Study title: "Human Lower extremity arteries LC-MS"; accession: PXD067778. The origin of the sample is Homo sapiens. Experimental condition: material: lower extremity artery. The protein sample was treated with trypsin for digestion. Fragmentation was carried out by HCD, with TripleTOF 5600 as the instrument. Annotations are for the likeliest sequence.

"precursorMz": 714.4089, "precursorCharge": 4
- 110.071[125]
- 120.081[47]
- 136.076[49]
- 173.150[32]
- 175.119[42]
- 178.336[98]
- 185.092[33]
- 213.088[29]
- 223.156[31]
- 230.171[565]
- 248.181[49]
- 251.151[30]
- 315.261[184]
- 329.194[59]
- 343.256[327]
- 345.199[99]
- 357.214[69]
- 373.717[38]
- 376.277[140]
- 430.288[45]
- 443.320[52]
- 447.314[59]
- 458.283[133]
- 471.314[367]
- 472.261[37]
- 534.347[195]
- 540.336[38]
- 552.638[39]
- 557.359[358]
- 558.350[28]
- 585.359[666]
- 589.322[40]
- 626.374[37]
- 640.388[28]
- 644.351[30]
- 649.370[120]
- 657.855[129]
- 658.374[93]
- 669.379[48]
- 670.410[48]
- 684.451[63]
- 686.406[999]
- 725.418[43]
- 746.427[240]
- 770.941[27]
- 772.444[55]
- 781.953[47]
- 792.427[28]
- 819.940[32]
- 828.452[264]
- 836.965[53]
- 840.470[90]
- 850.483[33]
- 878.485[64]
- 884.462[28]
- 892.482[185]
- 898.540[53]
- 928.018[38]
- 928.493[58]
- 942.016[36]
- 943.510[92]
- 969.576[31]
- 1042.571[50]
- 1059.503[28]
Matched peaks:
376.277	y1
447.314	y2
534.347	y3
649.370	y4
746.427	y5
373.717	y5^2+
725.418	y11^2+
781.953	y12^2+
850.483	y13^2+
345.199	b1
458.283	b2
772.444	b5
943.510	b7
1042.571	b8
828.452	b13^2+
892.482	b14^2+
942.016	b15^2+
640.388	b4-18
819.940	b13-17^2+
430.288	a2
110.071	immonium H
230.171	cleaved tag
Hits:
1. (+229.16)-DIVTNNGVIHLIDQVLIPDSAK(+229.16) plus a sodium ion in place of a proton (+21.982 Da), site not determined (prob. 90%)
From protein: Periostin (POSTN, Q15063)
Protein's organism: Homo sapiens
Precursor neutral mass: 2853.606 Da